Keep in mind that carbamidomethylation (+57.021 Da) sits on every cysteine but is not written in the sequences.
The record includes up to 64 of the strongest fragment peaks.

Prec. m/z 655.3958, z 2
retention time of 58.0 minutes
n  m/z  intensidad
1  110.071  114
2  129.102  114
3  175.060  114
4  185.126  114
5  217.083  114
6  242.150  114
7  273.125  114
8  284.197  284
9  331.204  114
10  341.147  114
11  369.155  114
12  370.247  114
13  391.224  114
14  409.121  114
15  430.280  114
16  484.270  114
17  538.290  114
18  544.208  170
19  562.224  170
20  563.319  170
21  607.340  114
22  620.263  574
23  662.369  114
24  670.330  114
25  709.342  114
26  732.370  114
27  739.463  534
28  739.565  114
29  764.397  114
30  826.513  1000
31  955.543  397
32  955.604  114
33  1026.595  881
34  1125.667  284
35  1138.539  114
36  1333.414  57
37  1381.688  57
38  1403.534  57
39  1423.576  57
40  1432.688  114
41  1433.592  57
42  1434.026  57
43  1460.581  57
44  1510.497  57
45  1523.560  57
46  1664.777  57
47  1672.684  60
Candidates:
- LAVAESPVLVVGR (almost certain, 99%)
PTMs: none; Chemical formula: C59H104N16O17; Calculated monoisotopic mass: 1308.7765 Da; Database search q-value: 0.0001; Observed mass: 1308.777 Da; Order taken from the database: L1-A2, P7-L9, V11-R13
Labelled peaks: 185.126 = b2, 217.083 = ES internal, 242.150 = AVA internal, 284.197 = b3, 331.204 = y3, 370.247 = y7++, 430.280 = y4, 484.270 = b5, 826.513 = y8, 955.543 = y9, 1026.595 = y10, 1125.667 = y11

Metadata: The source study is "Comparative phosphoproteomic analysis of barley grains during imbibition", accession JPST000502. The study asks how after-ripening, which reduces grain dormancy, changes phosphosignaling in barley embryos during water imbibition. Freshly harvested and after-ripened half-grains were imbibed for 0, 1, 3 and 10 h, and the phosphoproteomes of the dissected embryos were compared. Sample conditions: organism: Hordeum vulgare; strain: Golden Promise; material: embryo; extract: phosphopeptide enrichment (HAMMOC, titania). Digested with trypsin. Instrument for these spectra: TripleTOF 5600.